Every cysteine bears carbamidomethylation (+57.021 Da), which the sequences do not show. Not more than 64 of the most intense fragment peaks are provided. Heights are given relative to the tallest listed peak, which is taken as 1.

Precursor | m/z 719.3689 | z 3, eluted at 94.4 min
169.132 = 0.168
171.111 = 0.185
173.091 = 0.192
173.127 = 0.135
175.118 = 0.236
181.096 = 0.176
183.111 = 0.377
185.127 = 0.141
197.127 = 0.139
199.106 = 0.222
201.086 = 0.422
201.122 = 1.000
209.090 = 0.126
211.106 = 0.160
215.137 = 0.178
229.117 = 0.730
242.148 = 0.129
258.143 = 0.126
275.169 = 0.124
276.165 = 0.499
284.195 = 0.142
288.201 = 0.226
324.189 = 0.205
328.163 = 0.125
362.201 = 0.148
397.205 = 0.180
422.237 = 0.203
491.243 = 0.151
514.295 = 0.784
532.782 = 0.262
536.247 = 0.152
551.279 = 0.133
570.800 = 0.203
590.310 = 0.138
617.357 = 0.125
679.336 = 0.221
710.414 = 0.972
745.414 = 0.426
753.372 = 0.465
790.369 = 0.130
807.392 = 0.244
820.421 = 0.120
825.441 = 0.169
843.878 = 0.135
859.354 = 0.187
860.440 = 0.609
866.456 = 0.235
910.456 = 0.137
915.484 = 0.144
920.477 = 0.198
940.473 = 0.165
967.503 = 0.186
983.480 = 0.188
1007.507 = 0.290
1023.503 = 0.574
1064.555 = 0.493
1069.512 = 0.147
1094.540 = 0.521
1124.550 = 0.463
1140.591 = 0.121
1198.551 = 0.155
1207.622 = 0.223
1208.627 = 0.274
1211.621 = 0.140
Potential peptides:
#1 ALMFAGKEPFPTIYVESQK	0.90
Precursor error: -8.1 ppm
Intensity explained: 17%
Organism: Sparus aurata
Order taken from the database: A1-L2, M3-P9, Q18-K19
Peak identities: 275.169 = y2+, 362.201 = y3+, 491.243 = y4+, 590.310 = y5+, 753.372 = y6+, 866.456 = y7+, 967.503 = y8+, 1064.555 = y9+, 532.782 = y9++, 1211.621 = y10+, 185.127 = b2+, 258.143 = y2-NH3+, 173.091 = y3-NH3++

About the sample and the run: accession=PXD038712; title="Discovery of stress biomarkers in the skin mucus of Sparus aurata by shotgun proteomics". Organism: Sparus aurata. The protease used was trypsin. Measured on Q Exactive.